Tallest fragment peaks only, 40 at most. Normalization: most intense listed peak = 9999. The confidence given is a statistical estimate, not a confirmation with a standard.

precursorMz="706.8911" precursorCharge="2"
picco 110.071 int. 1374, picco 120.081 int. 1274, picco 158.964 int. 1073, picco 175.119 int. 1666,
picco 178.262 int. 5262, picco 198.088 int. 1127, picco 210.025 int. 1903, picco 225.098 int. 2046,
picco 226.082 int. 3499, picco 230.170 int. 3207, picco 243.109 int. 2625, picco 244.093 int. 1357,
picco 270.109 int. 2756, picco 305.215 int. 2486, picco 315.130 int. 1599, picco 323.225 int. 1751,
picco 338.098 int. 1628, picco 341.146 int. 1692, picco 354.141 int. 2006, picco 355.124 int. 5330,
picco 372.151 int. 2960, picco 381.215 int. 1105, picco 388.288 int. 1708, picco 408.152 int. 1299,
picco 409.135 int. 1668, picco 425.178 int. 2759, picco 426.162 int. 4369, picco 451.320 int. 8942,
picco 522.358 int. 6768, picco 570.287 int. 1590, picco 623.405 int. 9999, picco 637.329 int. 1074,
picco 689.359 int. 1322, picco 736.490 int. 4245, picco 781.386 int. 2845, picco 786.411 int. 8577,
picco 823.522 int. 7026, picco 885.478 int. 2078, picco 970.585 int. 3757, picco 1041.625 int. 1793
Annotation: 451.320 y1, 522.358 y2, 623.405 y3, 736.490 y4, 823.522 y5, 970.585 y6, 1041.625 y7, 243.109 b2, 372.151 b3, 225.098 b2-H2O, 226.082 b2-NH3, 354.141 b3-H2O, 355.124 b3-NH3, 425.178 b4-H2O, 426.162 b4-NH3, 244.093 int(NE), 315.130 int(NEA), 120.081 Imm-F, 305.215 tag ion
Candidate sequences:
1. QNEAFSLTAK[+304.2071] [99%]
PTMs: a TMTpro tag on K10
Theoretical neutral mass: 1411.7632 Da
Explained intensity: 62%
Bonds covered: 8 of 9
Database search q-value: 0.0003
Source protein: Complement C3 (C3, P01027)
Residues: 1326-1335
Organism: Mus musculus
Neutral mass: 1411.768 Da
Order taken from the database: Q1-N2

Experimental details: The sample material stems from Mus musculus. The sample: material: heart. Enzyme used for proteolysis: trypsin. How were the spectra acquired? On Orbitrap Fusion Lumos, using HCD.